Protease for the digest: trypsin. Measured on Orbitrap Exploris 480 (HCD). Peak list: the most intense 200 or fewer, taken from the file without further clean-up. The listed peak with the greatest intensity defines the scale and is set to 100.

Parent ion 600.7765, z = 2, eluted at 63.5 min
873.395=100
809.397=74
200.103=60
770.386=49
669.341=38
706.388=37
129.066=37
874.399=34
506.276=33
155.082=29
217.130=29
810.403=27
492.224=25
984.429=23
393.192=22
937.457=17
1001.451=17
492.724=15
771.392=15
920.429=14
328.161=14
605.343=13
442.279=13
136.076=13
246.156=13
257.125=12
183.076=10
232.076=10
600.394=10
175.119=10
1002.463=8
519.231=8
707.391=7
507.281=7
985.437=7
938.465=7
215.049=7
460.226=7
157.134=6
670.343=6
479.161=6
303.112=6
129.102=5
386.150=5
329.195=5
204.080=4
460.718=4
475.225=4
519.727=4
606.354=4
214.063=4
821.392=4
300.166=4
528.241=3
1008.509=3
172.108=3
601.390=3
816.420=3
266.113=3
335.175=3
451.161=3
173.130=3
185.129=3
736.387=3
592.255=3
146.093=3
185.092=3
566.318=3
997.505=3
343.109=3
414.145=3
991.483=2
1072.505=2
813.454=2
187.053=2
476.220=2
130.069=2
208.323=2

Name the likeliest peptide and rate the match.
AGAQCTYLM[Oxidation]AR [99%]

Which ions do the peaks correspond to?
- y1, 175.119
- y2, 246.156
- y3, 393.192
- y4, 506.276
- y5, 669.341
- y5^2, 335.175
- y6, 770.386
- y7, 873.395
- y8, 1001.451
- y9, 1072.505
- b2, 129.066
- b3, 200.103
- b4, 328.161
- y3-CH4SO, 329.195
- y4-CH4SO, 442.279
- y5-CH4SO, 605.343
- y6-CH4SO, 706.388
- y7-CH4SO, 809.397
- y8-CH4SO, 937.457
- y8-NH3, 984.429
- y8-H2O^2, 492.224
- y9-NH3^2, 528.241
- b5-NH3, 414.145
- a3, 172.108
- a4, 300.166
- int QC-CO, 204.080
- int QC, 232.076
- int GAQ, 257.125
- int AQC, 303.112
- imm(Y), 136.076
- b2+i, 130.069
- y8-H2O^2+i, 492.724
- y4+i, 507.281
- y5+i, 670.343
- y6-CH4SO+i, 707.391
- y6+i, 771.392
- y7-CH4SO+i, 810.403
- y7+i, 874.399
- y8-CH4SO+i, 938.465
- y8-NH3+i, 985.437
- y8+i, 1002.463

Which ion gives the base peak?
The annotation at m/z 873.395 is y7, which stands for the last 7 residues (CTYLMAR), charge 1+.